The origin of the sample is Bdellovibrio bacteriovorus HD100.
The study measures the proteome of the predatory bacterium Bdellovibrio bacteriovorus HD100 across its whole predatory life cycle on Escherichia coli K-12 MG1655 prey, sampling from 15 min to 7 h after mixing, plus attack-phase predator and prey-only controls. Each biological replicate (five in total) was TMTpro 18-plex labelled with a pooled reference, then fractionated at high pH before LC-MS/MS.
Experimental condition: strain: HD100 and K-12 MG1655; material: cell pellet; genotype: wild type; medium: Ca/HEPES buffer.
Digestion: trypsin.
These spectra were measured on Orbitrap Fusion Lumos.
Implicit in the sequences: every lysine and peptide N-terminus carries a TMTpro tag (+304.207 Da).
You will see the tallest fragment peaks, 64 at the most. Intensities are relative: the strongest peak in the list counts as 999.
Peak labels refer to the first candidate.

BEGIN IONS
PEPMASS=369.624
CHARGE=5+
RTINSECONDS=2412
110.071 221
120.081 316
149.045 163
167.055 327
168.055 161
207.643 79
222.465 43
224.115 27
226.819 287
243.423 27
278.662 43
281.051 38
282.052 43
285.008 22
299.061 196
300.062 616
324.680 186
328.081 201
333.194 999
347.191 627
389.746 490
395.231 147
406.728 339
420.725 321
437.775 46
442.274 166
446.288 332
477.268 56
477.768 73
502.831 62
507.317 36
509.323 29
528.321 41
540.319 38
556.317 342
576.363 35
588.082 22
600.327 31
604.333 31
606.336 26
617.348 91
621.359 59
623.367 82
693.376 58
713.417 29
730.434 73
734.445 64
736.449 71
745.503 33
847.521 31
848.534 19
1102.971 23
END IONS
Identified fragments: 389.746 = y4++ | 446.288 = y5++ | 502.831 = y6++ | 576.363 = y7++ | 442.274 = b1 | 556.317 = b2 | 278.662 = b2++ | 693.376 = b3 | 347.191 = b3++ | 420.725 = b4++ | 477.268 = b5++ | 437.775 = y5-NH3++ | 528.321 = a2 | 110.071 = imm H | 120.081 = imm F
Proposed sequence: HNHFLLNGKR (0.99)
PTMs: only the fixed ones
Molecular formula: C71[13C]14H136N22[15N]4O19
Theoretical neutral mass: 1843.0826 Da
Backbone bonds with an ion: 6 of 9
Neutral mass: 1843.084 Da